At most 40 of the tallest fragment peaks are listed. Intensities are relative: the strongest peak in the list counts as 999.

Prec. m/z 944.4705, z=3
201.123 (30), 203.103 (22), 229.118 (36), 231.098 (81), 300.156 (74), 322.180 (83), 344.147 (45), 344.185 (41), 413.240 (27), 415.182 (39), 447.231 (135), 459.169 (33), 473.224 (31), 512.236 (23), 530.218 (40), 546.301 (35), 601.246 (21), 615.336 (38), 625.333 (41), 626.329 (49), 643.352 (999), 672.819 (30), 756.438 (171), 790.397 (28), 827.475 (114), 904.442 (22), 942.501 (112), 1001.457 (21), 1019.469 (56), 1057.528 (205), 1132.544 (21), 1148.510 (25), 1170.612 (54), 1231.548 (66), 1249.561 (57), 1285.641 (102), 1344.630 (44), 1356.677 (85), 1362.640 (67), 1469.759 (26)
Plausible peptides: {"TELEGIFNDETLLADLDDALPVGSQR": "secure, 99%"}
Modifications: none
Chemical formula: C122H195N31O46
Precursor error: +0.9 ppm
Cleavages seen: 19 of 25
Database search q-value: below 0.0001
Source protein: Formyltetrahydrofolate deformylase (purU, A0A6L9JV61)
Location: 54-79
Species: Photorhabdus laumondii
Order not shown by the fragments: T1-E2, G5-F7, G23-R26
Assignments: 1057.528 -> y10; 756.438 -> y7; 447.231 -> y4; 827.475 -> y8; 942.501 -> y9; 1285.641 -> y12; 1356.677 -> y13; 322.180 -> y6^2+; 231.098 -> b2; 300.156 -> internal LEG; 1362.640 -> b12; 1231.548 -> b11-H2O; 1249.561 -> b11; 1019.469 -> b9; 1170.612 -> y11; 626.329 -> y6-NH3; 344.147 -> internal DLD; 1344.630 -> b12-H2O; 344.185 -> b3; 415.182 -> internal ADLD; 229.118 -> internal DL; 546.301 -> y5; 459.169 -> internal DLDD; 473.224 -> b4; 201.123 -> internal DL-CO; 790.397 -> b7; 413.240 -> internal LEGI; 1469.759 -> y14; 1148.510 -> b10; 512.236 -> b5-H2O; 904.442 -> b8; 203.103 -> a2; 1001.457 -> b9-H2O

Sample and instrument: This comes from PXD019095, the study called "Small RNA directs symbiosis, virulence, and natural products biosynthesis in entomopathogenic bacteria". The sample originates from Photorhabdus laumondii. Peptides were produced with trypsin as the protease. MS used: Q Exactive.